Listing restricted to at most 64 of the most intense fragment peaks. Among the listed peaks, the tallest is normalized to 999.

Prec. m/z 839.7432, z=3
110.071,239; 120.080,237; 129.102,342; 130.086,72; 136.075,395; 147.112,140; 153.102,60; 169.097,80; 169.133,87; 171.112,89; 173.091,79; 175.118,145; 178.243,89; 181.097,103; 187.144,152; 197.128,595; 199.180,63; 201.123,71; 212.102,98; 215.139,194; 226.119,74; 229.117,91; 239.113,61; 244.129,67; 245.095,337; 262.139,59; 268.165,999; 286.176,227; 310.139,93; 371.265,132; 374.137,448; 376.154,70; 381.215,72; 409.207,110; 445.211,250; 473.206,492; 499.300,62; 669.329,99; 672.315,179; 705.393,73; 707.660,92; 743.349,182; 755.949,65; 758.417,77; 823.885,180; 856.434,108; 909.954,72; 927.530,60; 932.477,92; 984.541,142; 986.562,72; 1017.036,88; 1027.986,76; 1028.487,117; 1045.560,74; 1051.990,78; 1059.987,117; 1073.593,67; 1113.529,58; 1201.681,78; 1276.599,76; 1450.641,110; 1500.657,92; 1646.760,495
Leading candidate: ITALPM[Oxidation]EVPVC[Carbamidomethyl]YQE[Methyl]IAHC[Carbamidomethyl]LDK 45%
Neutral mass: 2516.208 Da
Peak identities:
110.071,239 "Imm-H"; 120.080,237 "none"; 129.102,342 "y(1)-18"; 130.086,72 "y(1)-17"; 136.075,395 "Imm-Y"; 147.112,140 "y(1)"; 153.102,60 "none"; 169.097,80 "none"; 169.133,87 "none"; 171.112,89 "none"; 173.091,79 "internal TA"; 175.118,145 "none"; 178.243,89 "none"; 181.097,103 "none"; 187.144,152 "a(2)"; 197.128,595 "b(2)-18"; 199.180,63 "none"; 201.123,71 "internal EV-28"; 212.102,98 "none"; 215.139,194 "b(2)"; 226.119,74 "none"; 229.117,91 "internal EV"; 239.113,61 "none"; 244.129,67 "y(2)-18"; 245.095,337 "internal PM[Oxidation]"; 262.139,59 "y(2)"; 268.165,999 "b(3)-18"; 286.176,227 "b(3)"; 310.139,93 "none"; 371.265,132 "none"; 374.137,448 "internal PM[Oxidation]E"; 376.154,70 "internal M[Oxidation]EV"; 381.215,72 "none"; 409.207,110 "none"; 445.211,250 "none"; 473.206,492 "internal PM[Oxidation]EV"; 499.300,62 "none"; 669.329,99 "internal PM[Oxidation]EVPV"; 672.315,179 "y(5)"; 705.393,73 "none"; 707.660,92 "none"; 743.349,182 "y(6)"; 755.949,65 "none"; 758.417,77 "none"; 823.885,180 "y(13)^2"; 856.434,108 "y(7)"; 909.954,72 "none"; 927.530,60 "none"; 932.477,92 "none"; 984.541,142 "none"; 986.562,72 "none"; 1017.036,88 "none"; 1027.986,76 "y(17)-64^2"; 1028.487,117 "y(17)-64^2+i"; 1045.560,74 "none"; 1051.990,78 "none"; 1059.987,117 "y(17)^2"; 1073.593,67 "none"; 1113.529,58 "none"; 1201.681,78 "none"; 1276.599,76 "none"; 1450.641,110 "y(11)"; 1500.657,92 "none"; 1646.760,495 "y(13)"

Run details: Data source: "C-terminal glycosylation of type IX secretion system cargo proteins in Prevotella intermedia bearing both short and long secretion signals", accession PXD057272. The sample material stems from Prevotella intermedia ATCC 25611 = DSM 20706. Sample details: strain: ATCC 25611; medium: brain-heart infusion and tryptic soy broth with hemin, vitamin K and cysteine; time: 24 h growth. Peptides were produced with trypsin as the protease. MS/MS acquired on Orbitrap Fusion Lumos.